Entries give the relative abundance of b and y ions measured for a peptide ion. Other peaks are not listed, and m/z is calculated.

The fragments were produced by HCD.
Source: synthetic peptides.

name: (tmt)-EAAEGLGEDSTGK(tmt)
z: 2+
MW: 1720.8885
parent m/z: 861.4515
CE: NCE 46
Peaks
359.213  100 b1,
430.250  69 b2,
501.287  37 b3,
630.330  25 b4,
687.351  25 b5,
433.297  22 y2,
621.377  17 y4,
376.276  16 y1,
534.345  9 y3,
736.404  4 y5,
800.435  4 b6,
922.468  4 y7,
857.457  3 b7,
1101.526  3 b9,
986.499  2 b8,
865.446  1 y6,
1092.573  1 y9

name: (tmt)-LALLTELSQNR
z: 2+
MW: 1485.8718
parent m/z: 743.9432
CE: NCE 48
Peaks
414.291  100 b2,
343.254  87 b1,
527.375  75 b3,
175.119  46 y1,
640.460  32 b4,
617.337  20 y5,
741.507  16 b5,
870.550  13 b6,
289.162  12 y2,
504.252  10 y4,
417.220  6 y3,
847.427  6 y7,
960.511  6 y8,
1144.632  5 y10,
746.379  4 y6,
1073.595  3 y9

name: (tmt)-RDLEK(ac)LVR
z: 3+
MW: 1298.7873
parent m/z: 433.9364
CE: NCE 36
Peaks
175.119  100 y1,
457.269  81 b5²⁺,
387.271  67 y3,
251.153  66 b2²⁺,
457.769  62 y7²⁺,
513.811  54 b6²⁺,
557.377  50 y4,
274.187  45 y2,
372.216  36 b4²⁺,
913.530  26 b5,
686.420  25 y5,
743.425  22 b4,
799.504  22 y6,
914.531  20 y7,
193.639  14 b1²⁺